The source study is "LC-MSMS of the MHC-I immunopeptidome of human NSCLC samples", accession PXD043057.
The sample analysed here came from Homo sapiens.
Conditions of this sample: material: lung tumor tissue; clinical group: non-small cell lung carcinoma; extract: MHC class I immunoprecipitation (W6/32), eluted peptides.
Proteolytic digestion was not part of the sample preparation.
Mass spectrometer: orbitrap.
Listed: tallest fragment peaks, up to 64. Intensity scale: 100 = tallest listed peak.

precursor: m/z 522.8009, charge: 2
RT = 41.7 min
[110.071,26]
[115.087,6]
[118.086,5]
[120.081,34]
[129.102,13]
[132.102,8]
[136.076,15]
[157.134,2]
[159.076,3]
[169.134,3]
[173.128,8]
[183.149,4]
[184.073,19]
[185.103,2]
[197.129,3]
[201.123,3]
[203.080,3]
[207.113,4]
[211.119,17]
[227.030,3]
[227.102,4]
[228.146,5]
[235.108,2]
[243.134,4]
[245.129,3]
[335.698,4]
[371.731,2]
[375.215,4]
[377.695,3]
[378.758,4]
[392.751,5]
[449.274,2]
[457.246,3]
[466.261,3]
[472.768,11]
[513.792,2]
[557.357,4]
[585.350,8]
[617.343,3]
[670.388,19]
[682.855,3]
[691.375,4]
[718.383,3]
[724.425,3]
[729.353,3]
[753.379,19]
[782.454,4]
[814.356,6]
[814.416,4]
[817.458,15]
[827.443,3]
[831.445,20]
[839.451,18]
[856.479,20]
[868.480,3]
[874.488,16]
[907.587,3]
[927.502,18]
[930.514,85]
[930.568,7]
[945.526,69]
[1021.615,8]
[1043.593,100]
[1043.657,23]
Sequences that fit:
  ARFPLRDAV (secure, 99%)
Modified residues: none | Molecular formula: C47H77N15O12 | Monoisotopic mass: 1043.5876 Da | Intensity explained: 22% | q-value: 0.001 | Species: Homo sapiens
Annotated peaks:
[110.071,26] <none>
[115.087,6] <none>
[118.086,5] <y1>
[120.081,34] <F immonium>
[129.102,13] <none>
[132.102,8] <none>
[136.076,15] <none>
[157.134,2] <none>
[159.076,3] <none>
[169.134,3] <none>
[173.128,8] <none>
[183.149,4] <none>
[184.073,19] <none>
[185.103,2] <none>
[197.129,3] <none>
[201.123,3] <none>
[203.080,3] <none>
[207.113,4] <none>
[211.119,17] <b2-NH3>
[227.030,3] <none>
[227.102,4] <none>
[228.146,5] <b2>
[235.108,2] <none>
[243.134,4] <none>
[245.129,3] <none>
[335.698,4] <y6 2+>
[371.731,2] <none>
[375.215,4] <b3>
[377.695,3] <none>
[378.758,4] <none>
[392.751,5] <none>
[449.274,2] <none>
[457.246,3] <none>
[466.261,3] <none>
[472.768,11] <none>
[513.792,2] <parent-H2O 2+>
[557.357,4] <a5>
[585.350,8] <b5>
[617.343,3] <none>
[670.388,19] <y6>
[682.855,3] <none>
[691.375,4] <none>
[718.383,3] <none>
[724.425,3] <b6-NH3>
[729.353,3] <none>
[753.379,19] <none>
[782.454,4] <none>
[814.356,6] <none>
[814.416,4] <none>
[817.458,15] <y7>
[827.443,3] <none>
[831.445,20] <none>
[839.451,18] <b7-NH3>
[856.479,20] <b7>
[868.480,3] <none>
[874.488,16] <none>
[907.587,3] <none>
[927.502,18] <none>
[930.514,85] <none>
[930.568,7] <none>
[945.526,69] <none>
[1021.615,8] <none>
[1043.593,100] <none>
[1043.657,23] <none>